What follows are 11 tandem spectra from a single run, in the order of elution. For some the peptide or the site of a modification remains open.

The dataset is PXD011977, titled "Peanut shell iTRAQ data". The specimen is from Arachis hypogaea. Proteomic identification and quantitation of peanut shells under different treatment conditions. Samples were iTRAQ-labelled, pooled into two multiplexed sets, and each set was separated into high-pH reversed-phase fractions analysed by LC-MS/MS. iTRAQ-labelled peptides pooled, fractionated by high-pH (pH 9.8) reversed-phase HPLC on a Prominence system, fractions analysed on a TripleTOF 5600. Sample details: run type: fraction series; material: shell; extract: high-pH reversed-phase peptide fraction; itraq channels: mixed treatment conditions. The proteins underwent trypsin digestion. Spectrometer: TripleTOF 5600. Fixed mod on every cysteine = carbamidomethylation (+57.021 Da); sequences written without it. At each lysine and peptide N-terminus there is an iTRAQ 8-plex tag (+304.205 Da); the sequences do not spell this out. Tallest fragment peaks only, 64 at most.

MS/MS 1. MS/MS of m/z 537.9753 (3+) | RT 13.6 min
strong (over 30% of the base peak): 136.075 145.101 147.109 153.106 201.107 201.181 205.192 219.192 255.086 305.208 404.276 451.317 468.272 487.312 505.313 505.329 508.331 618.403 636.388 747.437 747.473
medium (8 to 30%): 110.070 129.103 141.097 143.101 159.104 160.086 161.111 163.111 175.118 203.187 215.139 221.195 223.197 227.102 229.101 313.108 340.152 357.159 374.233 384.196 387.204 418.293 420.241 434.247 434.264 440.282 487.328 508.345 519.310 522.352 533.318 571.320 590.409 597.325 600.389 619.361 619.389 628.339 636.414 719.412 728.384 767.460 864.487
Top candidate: VTIEPMQGK selected as M+1 99%
Backbone bonds with an ion: 8 of 8
Explained peaks:
  305.208 whole tag
  357.159 int. PMQ
  404.276 b1
  451.317 y1
  487.312 b2-H2O
  505.329 b2
  508.345 y2
  590.409 a3
  600.389 b3-H2O
  618.403 b3
  619.361 y3-NH3
  636.388 y3
  747.473 b4
  767.460 y4
  864.487 y5

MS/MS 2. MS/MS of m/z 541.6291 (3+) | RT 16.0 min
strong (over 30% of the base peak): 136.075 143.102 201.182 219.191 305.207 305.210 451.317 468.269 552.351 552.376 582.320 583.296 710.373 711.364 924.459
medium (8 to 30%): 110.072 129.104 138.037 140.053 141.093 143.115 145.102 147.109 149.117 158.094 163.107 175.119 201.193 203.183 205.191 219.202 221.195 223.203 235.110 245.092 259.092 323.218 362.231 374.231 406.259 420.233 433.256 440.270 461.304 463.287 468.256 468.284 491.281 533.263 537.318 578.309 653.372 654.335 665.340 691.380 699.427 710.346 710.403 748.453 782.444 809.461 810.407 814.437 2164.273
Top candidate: YNAGVN(deam)FTK 60%; or YN(deam)AGVNFTK 30%
These differ only in where the modification sits.
Explained peaks, taking the likeliest candidate:
  136.075 imm Y
  305.210 whole tag
  440.270 a1
  451.317 y1
  468.269 b1
  552.376 y2
  578.309 y8++
  582.320 b2
  653.372 b3
  699.427 y3
  710.373 b4
  809.461 b5
  814.437 y4
  924.459 b6

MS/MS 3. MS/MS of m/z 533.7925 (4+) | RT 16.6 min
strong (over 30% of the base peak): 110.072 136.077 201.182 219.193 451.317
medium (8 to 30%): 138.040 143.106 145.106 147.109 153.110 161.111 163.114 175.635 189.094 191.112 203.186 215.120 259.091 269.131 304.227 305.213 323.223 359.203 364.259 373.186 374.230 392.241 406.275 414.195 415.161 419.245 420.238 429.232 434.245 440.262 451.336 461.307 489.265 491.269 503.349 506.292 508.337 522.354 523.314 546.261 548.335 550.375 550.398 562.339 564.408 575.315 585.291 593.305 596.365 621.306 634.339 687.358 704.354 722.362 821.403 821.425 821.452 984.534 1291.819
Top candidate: SNN(deam)TVYNATAAGIVK 80%; or SN(deam)NTVYNATAAGIVK 20%
These differ only in where the modification sits.
Explained peaks, taking the likeliest candidate:
  136.077 imm Y
  305.213 whole tag
  364.259 a1
  392.241 b1
  451.317 y1
  489.265 b2-NH3
  506.292 b2
  550.375 y2
  593.305 a3
  621.306 b3
  704.354 b4-H2O
  722.362 b4
  821.425 b5

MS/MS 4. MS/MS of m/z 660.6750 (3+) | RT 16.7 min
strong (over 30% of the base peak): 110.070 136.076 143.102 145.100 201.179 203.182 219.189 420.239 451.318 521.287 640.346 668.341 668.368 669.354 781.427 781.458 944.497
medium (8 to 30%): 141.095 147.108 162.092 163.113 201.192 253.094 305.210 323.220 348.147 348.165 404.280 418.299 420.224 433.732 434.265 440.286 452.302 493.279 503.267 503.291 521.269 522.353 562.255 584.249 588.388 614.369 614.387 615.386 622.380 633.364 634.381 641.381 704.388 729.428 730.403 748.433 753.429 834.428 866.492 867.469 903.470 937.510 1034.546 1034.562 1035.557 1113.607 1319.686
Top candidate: DTFIYPAHDYK selected as M+2 99%
Backbone bonds with an ion: 10 of 10
Explained peaks:
  110.070 imm H
  136.076 imm Y
  305.210 whole tag
  420.239 b1
  433.732 y4++
  451.318 y1
  493.279 a2
  503.267 b2-H2O
  521.269 int. FIYP
  521.287 b2
  584.249 int. PAHDY
  614.387 y2
  615.386 y2 isotope
  640.346 a3
  668.368 b3
  729.428 y3
  781.427 b4
  866.492 y4
  937.510 y5
  944.497 b5
  1034.562 y6
  1035.557 y6 isotope

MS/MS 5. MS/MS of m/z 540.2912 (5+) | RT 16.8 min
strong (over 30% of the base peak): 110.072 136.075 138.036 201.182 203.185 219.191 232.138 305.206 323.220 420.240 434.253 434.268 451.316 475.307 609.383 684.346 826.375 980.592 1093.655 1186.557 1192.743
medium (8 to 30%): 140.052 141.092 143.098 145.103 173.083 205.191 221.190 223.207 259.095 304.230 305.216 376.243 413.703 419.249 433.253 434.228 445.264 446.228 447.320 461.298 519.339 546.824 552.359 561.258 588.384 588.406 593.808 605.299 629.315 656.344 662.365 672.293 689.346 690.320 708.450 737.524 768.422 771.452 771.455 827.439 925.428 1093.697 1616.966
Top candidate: KNEIVFTAPTGEEIN(deam)NRR 55%; or other 45%
Explained peaks:
  305.216 whole tag
  445.264 y3
  588.384 b5-NH3++
  593.808 y10++
  629.315 y11++
  656.344 y5-NH3
  737.524 b1
  980.592 b3
  1093.697 b4
  1186.557 y10
  1192.743 b5

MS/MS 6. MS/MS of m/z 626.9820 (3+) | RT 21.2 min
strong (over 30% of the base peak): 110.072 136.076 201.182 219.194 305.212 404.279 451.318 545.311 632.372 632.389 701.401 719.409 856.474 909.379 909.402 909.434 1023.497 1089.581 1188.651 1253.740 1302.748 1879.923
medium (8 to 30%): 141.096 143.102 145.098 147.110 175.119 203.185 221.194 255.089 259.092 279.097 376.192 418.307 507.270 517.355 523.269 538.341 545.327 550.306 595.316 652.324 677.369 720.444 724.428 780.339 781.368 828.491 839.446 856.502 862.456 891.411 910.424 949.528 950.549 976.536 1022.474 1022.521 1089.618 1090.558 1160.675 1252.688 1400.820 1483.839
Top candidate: VLDSHIEEQFGSGR selected as M+1 99%
Backbone bonds with an ion: 10 of 13
Explained peaks:
  110.072 imm H
  175.119 y1
  305.212 whole tag
  376.192 y4
  404.279 b1
  517.355 b2
  523.269 y5
  632.389 b3
  701.401 b4-H2O
  719.409 b4
  780.339 y7
  828.491 a5
  856.474 b5
  891.411 y8-H2O
  909.402 y8
  1022.474 y9

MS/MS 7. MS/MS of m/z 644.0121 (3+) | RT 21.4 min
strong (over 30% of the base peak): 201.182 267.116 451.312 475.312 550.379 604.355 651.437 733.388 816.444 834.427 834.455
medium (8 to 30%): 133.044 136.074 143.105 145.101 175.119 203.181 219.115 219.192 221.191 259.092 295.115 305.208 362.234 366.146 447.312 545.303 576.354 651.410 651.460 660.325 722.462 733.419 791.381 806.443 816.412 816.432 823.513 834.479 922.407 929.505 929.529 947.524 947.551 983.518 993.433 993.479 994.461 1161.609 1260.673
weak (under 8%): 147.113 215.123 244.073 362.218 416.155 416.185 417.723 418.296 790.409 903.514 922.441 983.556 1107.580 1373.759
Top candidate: GIEETICTATVK 99%
Backbone bonds with an ion: 11 of 11
Explained peaks:
  133.044 imm C(cam)
  259.092 int. EE
  305.208 whole tag
  362.234 b1
  447.312 a2
  451.312 y1
  475.312 b2
  550.379 y2
  576.354 a3
  604.355 b3
  651.437 y3
  722.462 y4
  733.388 b4
  806.443 a5
  816.444 b5-H2O
  823.513 y5
  834.455 b5
  929.529 b6-H2O
  947.524 b6
  983.556 y6
  1107.580 b7

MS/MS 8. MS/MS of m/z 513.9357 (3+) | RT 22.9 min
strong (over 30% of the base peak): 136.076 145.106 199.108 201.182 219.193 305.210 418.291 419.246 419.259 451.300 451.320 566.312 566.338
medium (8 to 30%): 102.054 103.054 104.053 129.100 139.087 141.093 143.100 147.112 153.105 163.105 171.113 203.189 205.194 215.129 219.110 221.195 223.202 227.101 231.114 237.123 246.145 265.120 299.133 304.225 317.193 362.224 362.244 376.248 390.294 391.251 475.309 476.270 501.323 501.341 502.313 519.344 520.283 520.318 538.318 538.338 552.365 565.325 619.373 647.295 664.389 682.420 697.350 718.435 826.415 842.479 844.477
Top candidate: GGFMEFDK selected as M+1 99%
Backbone bonds with an ion: 7 of 7
Explained peaks:
  102.054 imm E
  104.053 imm M
  305.210 whole tag
  362.224 b1
  391.251 a2
  419.259 b2
  451.320 y1
  538.338 a3
  566.312 b3
  566.338 y2
  697.350 b4
  826.415 b5
  842.479 y4

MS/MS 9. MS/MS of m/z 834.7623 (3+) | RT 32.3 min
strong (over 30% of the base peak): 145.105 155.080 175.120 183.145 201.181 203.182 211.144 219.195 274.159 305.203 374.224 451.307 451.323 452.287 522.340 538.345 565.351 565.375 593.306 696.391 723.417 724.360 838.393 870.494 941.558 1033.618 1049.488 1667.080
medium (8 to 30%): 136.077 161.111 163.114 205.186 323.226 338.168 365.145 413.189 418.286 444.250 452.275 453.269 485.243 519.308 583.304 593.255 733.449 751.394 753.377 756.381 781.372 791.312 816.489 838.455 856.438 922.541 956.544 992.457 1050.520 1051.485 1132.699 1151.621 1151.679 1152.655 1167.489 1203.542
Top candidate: SSGGMGGPGGPGFPLAFGQSK selected as M+1 99%
Backbone bonds with an ion: 13 of 20
Explained peaks:
  451.323 y1
  519.308 y7-NH3++
  538.345 y2
  593.306 b4
  723.417 y4
  724.360 b5
  753.377 a6
  781.372 b6
  838.393 b7
  870.494 y5
  941.558 y6
  992.457 b9
  1049.488 b10
  1151.679 y8
  1203.542 b12

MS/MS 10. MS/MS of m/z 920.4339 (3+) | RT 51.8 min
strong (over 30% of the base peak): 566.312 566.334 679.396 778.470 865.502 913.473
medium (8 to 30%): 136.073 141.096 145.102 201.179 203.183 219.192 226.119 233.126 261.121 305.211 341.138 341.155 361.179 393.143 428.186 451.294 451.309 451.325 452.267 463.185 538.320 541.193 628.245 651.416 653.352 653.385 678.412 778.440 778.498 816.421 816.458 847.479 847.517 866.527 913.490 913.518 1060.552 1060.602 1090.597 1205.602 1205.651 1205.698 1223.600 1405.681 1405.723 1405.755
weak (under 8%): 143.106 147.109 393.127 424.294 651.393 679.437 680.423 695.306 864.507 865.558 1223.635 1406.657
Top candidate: FNIVSPGADM(ox)SIYFPYTETER selected as M+2 85%; or other 15%
Backbone bonds with an ion: 8 of 20
Explained peaks:
  136.073 imm Y
  226.119 int. PGA
  305.211 whole tag
  341.138 int. PGAD
  424.294 a1
  452.267 b1
  463.185 int. DM(ox)SI
  538.320 a2
  566.334 b2
  651.416 a3
  679.396 b3
  778.470 b4
  847.479 b5-H2O
  865.502 b5
  1090.597 b8
  1205.651 b9
  1405.681 y11

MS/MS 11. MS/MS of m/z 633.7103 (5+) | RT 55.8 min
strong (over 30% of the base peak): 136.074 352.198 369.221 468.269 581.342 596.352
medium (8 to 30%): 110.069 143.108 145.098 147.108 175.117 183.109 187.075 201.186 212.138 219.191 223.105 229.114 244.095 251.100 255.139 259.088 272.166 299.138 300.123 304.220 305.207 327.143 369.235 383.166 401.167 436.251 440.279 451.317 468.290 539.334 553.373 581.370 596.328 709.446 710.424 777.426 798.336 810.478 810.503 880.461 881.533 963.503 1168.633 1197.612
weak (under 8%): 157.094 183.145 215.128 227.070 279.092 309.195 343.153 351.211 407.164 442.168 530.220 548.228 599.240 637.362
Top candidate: YIPSN(deam)TFSYYDQVLDATATLGAVPPR 90%
Backbone bonds with an ion: 13 of 25
Explained peaks:
  136.074 imm Y
  175.117 y1
  223.105 int. SY-CO
  229.114 int. LD
  244.095 int. DQ
  251.100 int. SY
  255.139 y2-NH3
  272.166 y2
  279.092 int. YD
  305.207 whole tag
  351.211 y3-H2O
  352.198 y3-NH3
  369.221 y3
  401.167 int. PSN(deam)T
  440.279 a1
  468.269 b1
  468.290 y4
  539.334 y5
  548.228 int. PSN(deam)TF
  553.373 a2
  581.370 b2
  596.352 y6
  709.446 y7
  810.478 y8
  880.461 b5
  881.533 y9
  963.503 b6-H2O
  1168.633 y12
  1197.612 b8-H2O